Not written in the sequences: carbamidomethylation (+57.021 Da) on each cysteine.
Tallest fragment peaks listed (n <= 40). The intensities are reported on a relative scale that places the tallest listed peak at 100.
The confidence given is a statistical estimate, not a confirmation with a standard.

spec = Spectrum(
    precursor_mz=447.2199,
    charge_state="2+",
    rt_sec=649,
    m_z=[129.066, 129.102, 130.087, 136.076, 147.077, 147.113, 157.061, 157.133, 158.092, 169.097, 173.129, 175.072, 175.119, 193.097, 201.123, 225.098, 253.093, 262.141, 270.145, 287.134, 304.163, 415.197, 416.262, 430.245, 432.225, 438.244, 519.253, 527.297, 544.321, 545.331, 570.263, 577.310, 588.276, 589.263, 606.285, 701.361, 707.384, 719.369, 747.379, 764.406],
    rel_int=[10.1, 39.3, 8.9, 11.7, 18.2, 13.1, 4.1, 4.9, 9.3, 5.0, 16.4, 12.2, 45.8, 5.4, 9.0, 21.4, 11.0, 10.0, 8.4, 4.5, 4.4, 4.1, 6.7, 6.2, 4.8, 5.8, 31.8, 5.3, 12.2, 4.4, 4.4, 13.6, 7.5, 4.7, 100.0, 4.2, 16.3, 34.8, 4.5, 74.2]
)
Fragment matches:
  175.119 y1
  304.163 y2
  432.225 y3
  519.253 y4
  606.285 y5
  719.369 y6
  175.072 b2
  158.092 y1-NH3
  287.134 y2-NH3
  415.197 y3-NH3
  588.276 y5-H2O
  589.263 y5-NH3
  701.361 y6-H2O
  157.061 b2-H2O
  270.145 b3-H2O
  147.077 a2
  173.129 int(SL-CO)
  201.123 int(SL)
Suggested sequence: SSLSSQER
Confidence: 99%
Modified residues: none | Cleavages seen: 6 of 7 | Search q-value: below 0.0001 | Measured neutral mass: 892.425 Da | Order not fixed by the main ion series: none
Probably mixed in: KGYQQIR/2 at m/z 446.75, with y3 416.262, y4 544.321, y5 707.384, y6 764.406

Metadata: This sample is of Moorella thermoacetica ATCC 39073 origin. Conditions of this sample: strain: ATCC 39073. The digesting enzyme was trypsin. Acquisition details: instrument Orbitrap Fusion Lumos, fragmentation HCD.